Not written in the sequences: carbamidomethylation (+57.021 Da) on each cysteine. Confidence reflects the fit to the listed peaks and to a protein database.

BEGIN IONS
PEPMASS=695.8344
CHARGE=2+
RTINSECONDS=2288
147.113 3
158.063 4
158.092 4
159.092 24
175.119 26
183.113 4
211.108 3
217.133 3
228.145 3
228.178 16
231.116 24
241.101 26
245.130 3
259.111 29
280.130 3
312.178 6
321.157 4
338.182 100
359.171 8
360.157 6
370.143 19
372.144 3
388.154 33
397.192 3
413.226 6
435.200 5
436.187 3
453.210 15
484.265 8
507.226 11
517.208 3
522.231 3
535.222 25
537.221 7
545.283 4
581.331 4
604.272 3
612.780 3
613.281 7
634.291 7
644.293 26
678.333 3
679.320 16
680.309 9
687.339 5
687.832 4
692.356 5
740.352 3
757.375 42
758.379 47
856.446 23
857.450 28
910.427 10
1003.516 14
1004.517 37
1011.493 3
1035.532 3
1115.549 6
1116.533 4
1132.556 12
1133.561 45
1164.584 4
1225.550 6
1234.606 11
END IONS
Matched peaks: 175.12 -> y1 | 312.18 -> y2 | 413.23 -> y3 | 484.27 -> y4 | 644.29 -> y5 | 757.38 -> y6 | 856.45 -> y7 | 1003.52 -> y8 | 1132.56 -> y9 | 158.06 -> b1 | 259.11 -> b2 | 388.15 -> b3 | 535.22 -> b4 | 634.29 -> b5 | 158.09 -> y1-NH3 | 740.35 -> y6-NH3 | 241.10 -> b2-H2O | 370.14 -> b3-H2O | 517.21 -> b4-H2O | 231.12 -> a2 | 360.16 -> a3 | 507.23 -> a4
Top hit: [Delta:H(2)C(2)]-MTEFVLCATHR [strong, 85%]; else anything else [very weak, 15%]
PTMs: an acetaldehyde adduct on the N-terminus
Mass error: +0.7 ppm
Share of listed intensity explained: 43%
Protein match: Kallikrein-1E2 (KLK1E2, Q6H321)
Neutral mass: 1389.654 Da

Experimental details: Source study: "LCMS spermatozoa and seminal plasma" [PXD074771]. Material from Equus caballus was analysed. Conditions of this sample: material: seminal plasma. The digestion used trypsin. The instrument was Q Exactive HF, and the fragmentation method was HCD.